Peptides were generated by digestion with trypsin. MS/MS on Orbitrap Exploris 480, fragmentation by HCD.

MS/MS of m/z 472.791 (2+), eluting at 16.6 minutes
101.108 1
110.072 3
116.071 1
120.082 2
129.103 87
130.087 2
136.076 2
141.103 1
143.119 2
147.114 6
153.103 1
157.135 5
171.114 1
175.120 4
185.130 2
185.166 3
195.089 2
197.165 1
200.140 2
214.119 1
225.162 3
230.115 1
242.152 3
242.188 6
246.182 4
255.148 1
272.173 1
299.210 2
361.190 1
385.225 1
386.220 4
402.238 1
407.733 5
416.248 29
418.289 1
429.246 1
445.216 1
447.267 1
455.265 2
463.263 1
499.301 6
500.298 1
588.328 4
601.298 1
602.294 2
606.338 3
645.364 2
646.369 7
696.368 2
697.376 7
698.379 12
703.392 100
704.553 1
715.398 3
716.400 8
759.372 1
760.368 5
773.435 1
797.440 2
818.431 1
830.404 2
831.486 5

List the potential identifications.
LKGFINRP
Probability correct: 99%

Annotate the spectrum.
101.108 (immonium K); 116.071 (y1); 120.082 (immonium F); 225.162 (b2-NH3); 242.188 (b2); 255.148 (y2-NH3); 272.173 (y2); 299.210 (b3); 386.220 (y3); 407.733 (y7-NH3 2+); 416.248 (y7 2+); 499.301 (y4); 646.369 (y5); 703.392 (y6); 831.486 (y7)